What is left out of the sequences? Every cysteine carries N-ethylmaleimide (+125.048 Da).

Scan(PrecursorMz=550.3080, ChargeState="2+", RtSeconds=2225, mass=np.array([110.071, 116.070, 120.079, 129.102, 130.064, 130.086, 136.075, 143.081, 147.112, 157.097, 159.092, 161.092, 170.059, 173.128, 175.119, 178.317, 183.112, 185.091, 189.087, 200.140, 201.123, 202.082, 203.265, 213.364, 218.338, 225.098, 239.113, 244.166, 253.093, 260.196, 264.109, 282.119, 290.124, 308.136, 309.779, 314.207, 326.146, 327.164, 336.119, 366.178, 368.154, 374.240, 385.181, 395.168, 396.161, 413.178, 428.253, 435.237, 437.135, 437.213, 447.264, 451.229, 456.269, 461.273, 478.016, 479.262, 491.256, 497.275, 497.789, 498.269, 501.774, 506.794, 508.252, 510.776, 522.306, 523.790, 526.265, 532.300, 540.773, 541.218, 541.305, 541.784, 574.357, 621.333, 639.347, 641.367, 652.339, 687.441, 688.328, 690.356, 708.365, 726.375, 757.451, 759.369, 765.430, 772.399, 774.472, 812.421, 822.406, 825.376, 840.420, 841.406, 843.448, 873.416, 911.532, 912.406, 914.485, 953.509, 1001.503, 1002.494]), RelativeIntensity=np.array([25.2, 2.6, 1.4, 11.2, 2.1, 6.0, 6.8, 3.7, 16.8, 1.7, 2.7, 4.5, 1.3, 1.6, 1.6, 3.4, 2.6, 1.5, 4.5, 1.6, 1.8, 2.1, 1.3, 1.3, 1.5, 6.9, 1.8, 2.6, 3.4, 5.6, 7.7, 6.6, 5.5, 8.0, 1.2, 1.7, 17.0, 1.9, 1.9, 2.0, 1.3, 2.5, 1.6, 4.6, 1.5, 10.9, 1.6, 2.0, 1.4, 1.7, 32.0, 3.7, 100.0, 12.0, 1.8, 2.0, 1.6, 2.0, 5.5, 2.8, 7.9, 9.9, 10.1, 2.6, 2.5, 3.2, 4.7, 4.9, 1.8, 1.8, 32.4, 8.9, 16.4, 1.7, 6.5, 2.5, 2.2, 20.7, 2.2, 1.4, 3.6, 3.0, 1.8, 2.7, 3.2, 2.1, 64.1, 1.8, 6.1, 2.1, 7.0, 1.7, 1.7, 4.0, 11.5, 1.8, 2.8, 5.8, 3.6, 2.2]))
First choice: STHSILSNLK (prob. 99%)
Elemental formula: C47H82N14O16
Theoretical neutral mass: 1098.6033 Da
Cleavages seen: 9 of 9
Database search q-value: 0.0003
Observed mass: 1098.601 Da
Order not fixed by the main ion series: none
Matched peaks:
m/z 147.112: y1+ +K
m/z 260.196: y2+ +L
m/z 374.240: y3+ +N
m/z 461.273: y4+ +S
m/z 574.357: y5+ +L
m/z 687.441: y6+ +I
m/z 774.472: y7+ +S
m/z 911.532: y8+ +H
m/z 456.269: y8++
m/z 506.794: y9++ +T
m/z 189.087: b2+ +ST
m/z 326.146: b3+ +H
m/z 413.178: b4+ +S
m/z 526.265: b5+ +I
m/z 639.347: b6+ +L
m/z 726.375: b7+ +S
m/z 840.420: b8+ +N
m/z 953.509: b9+ +L
m/z 129.102: y1-H2O+
m/z 130.086: y1-NH3+
m/z 757.451: y7-NH3+
m/z 447.264: y8-H2O++
m/z 497.789: y9-H2O++
m/z 308.136: b3-H2O+
m/z 395.168: b4-H2O+
m/z 508.252: b5-H2O+
m/z 621.333: b6-H2O+
m/z 708.365: b7-H2O+
m/z 822.406: b8-H2O+
m/z 161.092: a2+
m/z 385.181: a4+
m/z 498.269: a5+
m/z 541.305: parent-H2O++
m/z 173.128: int. SI-CO
m/z 183.112: int. SI-H2O
m/z 201.123: int. SI
m/z 202.082: int. SN
m/z 225.098: int. HS
m/z 239.113: int. TH
m/z 314.207: int. SIL
m/z 428.253: int. ILSN
m/z 110.071: immonium H

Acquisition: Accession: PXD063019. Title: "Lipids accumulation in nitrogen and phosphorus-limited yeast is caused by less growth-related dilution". Species in the dataset: Yarrowia lipolytica and Rhodotorula toruloides. Conditions of this sample: strain: IFO0880; material: cells; method: label-free data-dependent acquisition, Orbitrap Fusion Lumos. Proteins were digested with trypsin. The technique used to fragment the peptides was HCD.